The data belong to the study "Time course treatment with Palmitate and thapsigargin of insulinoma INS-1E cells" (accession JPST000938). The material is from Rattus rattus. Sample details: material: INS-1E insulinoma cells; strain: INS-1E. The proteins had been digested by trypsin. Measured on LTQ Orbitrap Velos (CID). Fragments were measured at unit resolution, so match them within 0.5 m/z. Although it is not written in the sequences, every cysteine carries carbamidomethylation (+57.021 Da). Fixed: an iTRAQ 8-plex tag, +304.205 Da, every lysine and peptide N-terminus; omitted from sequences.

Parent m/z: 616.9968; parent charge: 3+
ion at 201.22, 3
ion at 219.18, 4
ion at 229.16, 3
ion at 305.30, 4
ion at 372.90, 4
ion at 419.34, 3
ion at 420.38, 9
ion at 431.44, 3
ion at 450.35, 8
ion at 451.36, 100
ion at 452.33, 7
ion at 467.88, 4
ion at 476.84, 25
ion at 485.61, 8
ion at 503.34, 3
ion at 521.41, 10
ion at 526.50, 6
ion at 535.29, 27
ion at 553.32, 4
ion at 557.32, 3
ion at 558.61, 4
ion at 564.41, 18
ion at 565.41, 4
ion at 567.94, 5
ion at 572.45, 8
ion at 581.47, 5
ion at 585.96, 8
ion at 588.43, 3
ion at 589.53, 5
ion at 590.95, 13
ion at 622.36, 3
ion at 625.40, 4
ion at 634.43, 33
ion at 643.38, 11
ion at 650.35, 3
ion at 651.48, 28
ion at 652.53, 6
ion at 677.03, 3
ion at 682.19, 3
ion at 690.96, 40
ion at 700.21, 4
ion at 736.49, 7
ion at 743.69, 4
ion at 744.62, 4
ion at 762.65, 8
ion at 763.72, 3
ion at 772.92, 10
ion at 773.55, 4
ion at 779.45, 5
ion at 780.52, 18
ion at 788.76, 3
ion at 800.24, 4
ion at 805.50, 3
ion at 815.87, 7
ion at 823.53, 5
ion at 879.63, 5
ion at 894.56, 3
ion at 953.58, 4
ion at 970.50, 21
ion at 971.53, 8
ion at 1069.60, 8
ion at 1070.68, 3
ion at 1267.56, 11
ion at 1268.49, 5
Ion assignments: y1 (451.36), b10-H2O^2 (690.96), b9-H2O^2 or y3-NH3 (634.43), y3 (651.48), b7^2 (535.29), b6-H2O^2 (476.84), b6 (970.50), y2 (564.41), y4 (780.52), b8-H2O^2 (590.95), b9^2 (643.38), b9-H2O (1267.56), b2 (521.41), b1 (420.38), b6^2 (485.61), b6 M+1 (971.53), b7 (1069.60), y1 M+1 (452.33), b4 (736.49), y3 M+1 (652.53), y5 (879.63), b9-H2O M+1 (1268.49), b5 (823.53), y2 M+1 (565.41), y7^2 (557.32), b3 (622.36), b7 M+1 (1070.68), b2-H2O (503.34)
Call: DTTNSM[Oxidation]VESIK
Est. probability: 99%
Other possibilities: none in contention
Modified residues: oxidation on M6; Molecular formula: C63[13C]14H133N19[15N]2O28S; Precursor mass error: -4.0 ppm; Cleavages seen: 10 of 10; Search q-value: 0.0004; Source protein: Oxysterol-binding protein (Osbpl9, A0A8I6ANM6); Residues: 184-194; Precursor neutral mass: 1847.969 Da; Residues the ladder does not order: none